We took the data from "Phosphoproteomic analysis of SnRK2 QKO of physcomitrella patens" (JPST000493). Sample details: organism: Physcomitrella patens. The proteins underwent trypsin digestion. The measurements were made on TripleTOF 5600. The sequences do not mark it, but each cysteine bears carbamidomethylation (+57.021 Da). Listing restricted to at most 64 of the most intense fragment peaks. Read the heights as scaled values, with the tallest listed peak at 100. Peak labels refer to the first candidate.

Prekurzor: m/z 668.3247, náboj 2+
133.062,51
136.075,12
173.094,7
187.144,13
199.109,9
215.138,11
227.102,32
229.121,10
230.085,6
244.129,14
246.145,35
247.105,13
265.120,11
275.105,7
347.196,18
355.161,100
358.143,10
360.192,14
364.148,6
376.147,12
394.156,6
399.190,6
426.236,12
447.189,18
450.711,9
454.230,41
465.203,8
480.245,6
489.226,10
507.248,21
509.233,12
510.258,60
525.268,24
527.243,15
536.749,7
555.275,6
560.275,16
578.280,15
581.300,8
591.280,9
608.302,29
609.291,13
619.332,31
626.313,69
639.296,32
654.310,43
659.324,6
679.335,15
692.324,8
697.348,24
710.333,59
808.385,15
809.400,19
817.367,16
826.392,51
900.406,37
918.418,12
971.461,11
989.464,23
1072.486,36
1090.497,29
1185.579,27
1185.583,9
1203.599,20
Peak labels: y1 +N (133.062), y2 +L (246.145), y3 +T (347.196), y4 +Y (510.258), y5 +E (639.296), y6 +A (710.333), y7 +V (809.400), b2 +AT (173.094), b4 +PE (399.190), b5 +Q (527.243), b6 +V (626.313), b7 +A (697.348), b8 +E (826.392), b9 +Y (989.464), b10 +T (1090.497), b11 +L (1203.599), y2-NH3 (229.121), y6-H2O (692.324), b5-H2O (509.233), b6-H2O (608.302), b6-NH3 (609.291), b7-H2O (679.335), b8-H2O (808.385), b9-H2O (971.461), b10-H2O (1072.486), b11-H2O (1185.579), precursor-H2O 2+ (659.324), TL-CO internal (187.144), TP internal (199.109), TL internal (215.138), PE internal (227.102), YT internal (265.120), PEQ internal (355.161), AEY internal (364.148), PEQV internal (454.230), EYTL internal (507.248), PEQVA internal (525.268), PEQVAE internal (654.310), immonium Y (136.075)
Proposed peptide: ATPEQVAEYTLN
Certainty: very strong
Calculated monoisotopic mass: 1334.6354 Da
Precursor error: -0.4 ppm
Measured neutral mass: 1334.635 Da
Specificity: one end was not made by the enzyme
Residues the ladder does not order: A1-T2, P3-E4